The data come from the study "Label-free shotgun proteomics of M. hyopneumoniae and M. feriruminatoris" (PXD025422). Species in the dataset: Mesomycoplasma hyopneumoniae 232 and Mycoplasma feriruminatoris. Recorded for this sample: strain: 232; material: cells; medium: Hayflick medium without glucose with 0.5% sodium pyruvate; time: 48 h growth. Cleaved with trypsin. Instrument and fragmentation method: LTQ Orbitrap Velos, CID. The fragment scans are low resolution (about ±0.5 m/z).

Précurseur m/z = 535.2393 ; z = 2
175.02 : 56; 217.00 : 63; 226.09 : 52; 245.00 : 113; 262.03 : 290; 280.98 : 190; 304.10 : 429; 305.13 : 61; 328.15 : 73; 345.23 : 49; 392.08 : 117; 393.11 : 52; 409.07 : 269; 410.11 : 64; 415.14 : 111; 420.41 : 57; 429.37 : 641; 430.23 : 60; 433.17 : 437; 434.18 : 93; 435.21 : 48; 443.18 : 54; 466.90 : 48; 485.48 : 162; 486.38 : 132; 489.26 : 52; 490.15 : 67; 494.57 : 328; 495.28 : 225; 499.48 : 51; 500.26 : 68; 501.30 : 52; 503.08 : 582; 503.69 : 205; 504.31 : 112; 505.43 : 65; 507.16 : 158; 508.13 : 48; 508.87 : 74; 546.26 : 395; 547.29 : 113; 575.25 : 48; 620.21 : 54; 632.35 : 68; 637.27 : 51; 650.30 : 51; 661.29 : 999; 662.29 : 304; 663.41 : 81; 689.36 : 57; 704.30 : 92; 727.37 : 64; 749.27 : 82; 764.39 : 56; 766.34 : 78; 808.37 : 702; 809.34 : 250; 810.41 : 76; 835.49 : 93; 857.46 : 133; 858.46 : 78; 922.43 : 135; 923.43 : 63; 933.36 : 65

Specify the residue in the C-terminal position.
Arginine, i.e. R.

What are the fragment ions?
{"175.02": "y1 +R", "304.10": "y2 +E", "433.17": "y3 +E", "546.26": "y4 +L", "661.29": "y5 +D", "808.37": "y6 +F", "922.43": "y7 +N", "262.03": "b2 +M(+15.99)N", "409.07": "b3 +F", "637.27": "b5 +DL", "766.34": "b6 +E", "415.14": "y3-H2O", "245.00": "b2-NH3", "392.08": "b3-NH3", "507.16": "b4-NH3", "620.21": "b5-NH3", "749.27": "b6-NH3", "410.11": "b3+i", "434.18": "y3+i", "508.13": "b4-NH3+i", "547.29": "y4+i", "662.29": "y5+i", "809.34": "y6+i", "923.43": "y7+i"}

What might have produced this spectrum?
1. M(+15.99)NFDLEER | very likely

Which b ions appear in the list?
b2, b3, b5 and b6.